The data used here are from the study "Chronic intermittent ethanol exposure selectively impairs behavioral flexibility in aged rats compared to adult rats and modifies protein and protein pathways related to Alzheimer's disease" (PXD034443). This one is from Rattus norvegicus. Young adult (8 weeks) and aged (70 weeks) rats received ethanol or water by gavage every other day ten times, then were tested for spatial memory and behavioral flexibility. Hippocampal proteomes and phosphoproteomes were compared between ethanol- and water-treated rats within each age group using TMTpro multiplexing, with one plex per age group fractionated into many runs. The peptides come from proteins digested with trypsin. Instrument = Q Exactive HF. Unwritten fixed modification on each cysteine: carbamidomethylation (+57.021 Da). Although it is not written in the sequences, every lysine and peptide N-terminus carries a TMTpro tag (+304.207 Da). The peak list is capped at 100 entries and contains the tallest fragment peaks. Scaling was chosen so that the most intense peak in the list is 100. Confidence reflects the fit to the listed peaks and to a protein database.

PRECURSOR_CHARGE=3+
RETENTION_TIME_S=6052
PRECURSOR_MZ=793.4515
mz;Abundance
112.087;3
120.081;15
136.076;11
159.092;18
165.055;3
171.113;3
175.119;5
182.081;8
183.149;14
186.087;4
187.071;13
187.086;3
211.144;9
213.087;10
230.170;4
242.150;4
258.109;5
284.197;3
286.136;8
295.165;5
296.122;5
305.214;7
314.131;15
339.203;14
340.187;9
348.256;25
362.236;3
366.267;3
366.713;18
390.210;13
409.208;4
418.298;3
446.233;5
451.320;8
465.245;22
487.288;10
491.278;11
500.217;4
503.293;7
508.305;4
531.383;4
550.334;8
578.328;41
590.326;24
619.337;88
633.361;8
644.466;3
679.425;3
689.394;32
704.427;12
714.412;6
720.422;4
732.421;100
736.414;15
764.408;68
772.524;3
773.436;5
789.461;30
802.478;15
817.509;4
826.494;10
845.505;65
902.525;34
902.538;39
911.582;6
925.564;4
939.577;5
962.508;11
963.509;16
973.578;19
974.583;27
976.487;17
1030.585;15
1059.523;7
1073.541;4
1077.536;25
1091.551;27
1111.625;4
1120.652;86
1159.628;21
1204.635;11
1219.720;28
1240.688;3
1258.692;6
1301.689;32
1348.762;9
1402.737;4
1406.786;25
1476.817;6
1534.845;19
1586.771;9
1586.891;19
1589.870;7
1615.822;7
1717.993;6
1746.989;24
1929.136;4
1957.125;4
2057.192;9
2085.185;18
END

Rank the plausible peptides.
GEQLLGAGEVFAIRPLQLY
How sure: very strong

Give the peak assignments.
182.081 y1, 295.165 y2, 633.361 y5, 789.461 y6, 902.538 y7, 1120.652 y9, 1219.720 y10, 1348.762 y11, 362.236 b1, 491.278 b2, 619.337 b3, 732.421 b4, 845.505 b5, 902.525 b6, 1030.585 b8, 1159.628 b9, 1258.692 b10, 714.412 b4-H2O, 1240.688 b10-H2O, 704.427 a4, 817.509 a5, 171.113 int LG, 183.149 int PL-CO, 186.087 int GAG, 187.071 int GE, 211.144 int PL, 242.150 int QL, 258.109 int EQ, 284.197 int LLG, 339.203 int PLQ, 112.087 immonium R-NH3, 120.081 immonium F, 136.076 immonium Y, 305.214 cleaved tag

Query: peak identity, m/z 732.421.
What appears at m/z 732.421 is b4, namely the first 4 residues (GEQL), charge 1+.

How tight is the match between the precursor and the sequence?
The theoretical m/z is 793.4516, which gives an error of -0.1 ppm.